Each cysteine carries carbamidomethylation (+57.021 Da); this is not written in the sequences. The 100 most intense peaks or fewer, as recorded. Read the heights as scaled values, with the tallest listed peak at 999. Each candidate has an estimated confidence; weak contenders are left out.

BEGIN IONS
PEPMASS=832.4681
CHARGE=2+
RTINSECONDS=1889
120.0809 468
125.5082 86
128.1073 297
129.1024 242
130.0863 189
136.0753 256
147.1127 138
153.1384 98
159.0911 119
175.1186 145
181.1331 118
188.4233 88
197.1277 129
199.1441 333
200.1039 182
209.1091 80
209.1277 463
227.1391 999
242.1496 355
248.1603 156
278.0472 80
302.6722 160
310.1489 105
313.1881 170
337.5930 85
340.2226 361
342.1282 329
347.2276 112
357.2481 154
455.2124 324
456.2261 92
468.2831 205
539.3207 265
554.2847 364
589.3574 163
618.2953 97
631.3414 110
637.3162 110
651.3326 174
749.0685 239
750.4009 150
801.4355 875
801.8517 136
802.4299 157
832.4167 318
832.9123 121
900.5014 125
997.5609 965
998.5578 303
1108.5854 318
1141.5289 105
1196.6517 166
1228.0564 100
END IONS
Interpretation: (+42.01)-LALQAQPVPDELVTK [90%]
Monoisotopic mass: 1662.9192 Da
Intensity explained: 70%
Backbone bonds with an ion: 11 of 14
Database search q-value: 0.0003
Residues whose order the peaks leave open: L1-A2, P9-D10, E11-L12
Interpreted peaks: 128.1073 is a1 | 129.1024 is y1-H2O | 130.0863 is y1-NH3 | 147.1127 is y1 | 197.1277 is internal-PV | 199.1441 is a2 | 200.1039 is internal-QA | 209.1277 is b2-H2O | 227.1391 is b2 | 242.1496 is internal-LQ | 248.1603 is y2 | 313.1881 is internal-ALQ | 340.2226 is b3 | 342.1282 is internal-PDE | 347.2276 is y3 | 455.2124 is internal-PDEL | 468.2831 is b4 | 539.3207 is b5 | 554.2847 is internal-PDELV | 589.3574 is y5 | 651.3326 is internal-PVPDEL | 801.4355 is y7 | 900.5014 is y8 | 997.5609 is y9 | 998.5578 is y9 iso1 | 1108.5854 is y10-NH3 | 1196.6517 is y11

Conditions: The peptides come from proteins digested with trypsin. Data were collected with HCD fragmentation on Q Exactive HF.